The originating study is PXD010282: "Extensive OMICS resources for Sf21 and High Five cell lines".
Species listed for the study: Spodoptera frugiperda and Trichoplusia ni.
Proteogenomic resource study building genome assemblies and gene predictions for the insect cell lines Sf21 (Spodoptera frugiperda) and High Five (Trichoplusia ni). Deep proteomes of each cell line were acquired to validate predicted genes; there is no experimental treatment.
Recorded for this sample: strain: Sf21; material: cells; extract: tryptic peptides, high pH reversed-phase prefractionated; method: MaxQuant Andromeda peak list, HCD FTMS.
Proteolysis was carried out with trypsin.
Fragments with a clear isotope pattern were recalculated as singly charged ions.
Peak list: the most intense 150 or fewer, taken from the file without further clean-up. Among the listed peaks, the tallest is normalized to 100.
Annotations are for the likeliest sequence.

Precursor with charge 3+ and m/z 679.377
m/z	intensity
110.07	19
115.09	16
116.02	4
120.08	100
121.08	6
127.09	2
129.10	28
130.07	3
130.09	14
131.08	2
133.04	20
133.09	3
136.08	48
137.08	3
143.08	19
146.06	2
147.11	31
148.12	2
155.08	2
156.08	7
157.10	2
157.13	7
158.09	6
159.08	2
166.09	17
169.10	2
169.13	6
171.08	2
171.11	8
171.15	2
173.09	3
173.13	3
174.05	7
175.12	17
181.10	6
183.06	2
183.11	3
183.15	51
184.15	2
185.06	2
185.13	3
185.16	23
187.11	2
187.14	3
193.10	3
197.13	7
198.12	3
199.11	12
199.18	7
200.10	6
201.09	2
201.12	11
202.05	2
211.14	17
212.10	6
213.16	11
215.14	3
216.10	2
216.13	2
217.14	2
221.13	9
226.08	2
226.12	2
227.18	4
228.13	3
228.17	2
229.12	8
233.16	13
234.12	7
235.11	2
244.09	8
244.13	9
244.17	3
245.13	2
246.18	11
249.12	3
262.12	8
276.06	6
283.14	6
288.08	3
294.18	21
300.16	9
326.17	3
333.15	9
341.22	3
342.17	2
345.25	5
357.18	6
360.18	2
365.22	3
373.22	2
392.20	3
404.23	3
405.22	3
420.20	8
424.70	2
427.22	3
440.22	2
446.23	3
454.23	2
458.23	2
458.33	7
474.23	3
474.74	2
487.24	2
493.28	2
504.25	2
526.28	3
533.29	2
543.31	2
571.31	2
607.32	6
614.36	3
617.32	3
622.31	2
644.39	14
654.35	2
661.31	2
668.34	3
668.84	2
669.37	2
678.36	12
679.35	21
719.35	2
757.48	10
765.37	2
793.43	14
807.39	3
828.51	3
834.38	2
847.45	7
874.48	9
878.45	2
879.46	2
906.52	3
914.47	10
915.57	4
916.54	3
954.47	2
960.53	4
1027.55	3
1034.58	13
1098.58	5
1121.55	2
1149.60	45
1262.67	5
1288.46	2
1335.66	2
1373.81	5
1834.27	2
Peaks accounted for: 147.11 is y1 | 246.18 is y2 | 345.25 is y3 | 173.13 is y3 2+ | 458.33 is y4 | 644.39 is y6 | 757.48 is y7 | 828.51 is y8 | 1373.81 is y13 | 143.08 is b2 | 244.13 is b3 | 129.10 is y1-H2O | 130.09 is y1-NH3 | 228.17 is y2-H2O | 226.12 is b3-H2O | 115.09 is a2 | 216.13 is a3 | 283.14 is internal PNA | 300.16 is internal LAD | 420.20 is internal PNAH | 110.07 is H immonium | 120.08 is F immonium | 121.08 is F immonium iso1 | 148.12 is y1 iso1
Top candidate: AATPNAHPTFISALADIVVK
Conf.: 99%
Mods: none; Elemental formula: C93H150N24O27; Theoretical neutral mass: 2035.1102 Da; Backbone bonds with an ion: 10 of 19; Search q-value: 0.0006